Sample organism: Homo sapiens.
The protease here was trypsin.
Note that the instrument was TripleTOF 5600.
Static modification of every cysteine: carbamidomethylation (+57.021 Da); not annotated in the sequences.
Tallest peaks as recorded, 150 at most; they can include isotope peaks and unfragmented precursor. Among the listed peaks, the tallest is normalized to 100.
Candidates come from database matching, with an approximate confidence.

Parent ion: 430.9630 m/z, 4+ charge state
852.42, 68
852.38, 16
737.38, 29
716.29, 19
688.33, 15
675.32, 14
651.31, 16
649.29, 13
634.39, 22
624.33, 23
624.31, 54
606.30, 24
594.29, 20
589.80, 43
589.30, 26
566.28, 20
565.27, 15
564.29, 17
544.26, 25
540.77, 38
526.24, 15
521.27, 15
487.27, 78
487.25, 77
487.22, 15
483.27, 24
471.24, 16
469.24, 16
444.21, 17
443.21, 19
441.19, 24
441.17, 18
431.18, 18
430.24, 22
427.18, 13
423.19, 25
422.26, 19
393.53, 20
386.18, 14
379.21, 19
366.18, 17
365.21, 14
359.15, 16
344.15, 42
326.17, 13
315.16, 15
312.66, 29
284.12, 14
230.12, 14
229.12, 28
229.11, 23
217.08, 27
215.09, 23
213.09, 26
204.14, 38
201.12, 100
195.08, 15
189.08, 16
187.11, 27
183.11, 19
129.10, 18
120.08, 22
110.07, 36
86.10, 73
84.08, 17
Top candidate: VDIDTPDIDIHGPEGK
Estimated confidence: 99%
Close rivals: none
Modifications: none
Molecular formula: C74H117N19O28
Error: -5.0 ppm
Share of listed intensity explained: 41%
Backbone bonds with an ion: 9 of 15
Protein: Neuroblast differentiation-associated protein AHNAK (AHNAK, Q09666)
Location: 4096-4111
Order not shown by the fragments: V1-D4, G12-E14, G15-K16
Peak identities: 487.25 -> y5; 86.10 -> imm L/I; 852.42 -> y8; 624.31 -> y6; 344.15 -> int(DID); 204.14 -> y2; 540.77 -> y10 2+; 110.07 -> imm H; 312.66 -> y6 2+; 737.38 -> y7; 589.30 -> y11 2+; 544.26 -> b5; 483.27 -> y9 2+; 606.30 -> y6-H2O; 443.21 -> b4; 84.08 -> imm K-NH3; 366.18 -> int(DIH); 469.24 -> y5-H2O; 315.16 -> y3-H2O; 688.33 -> y13-H2O 2+; 326.17 -> int(PDI)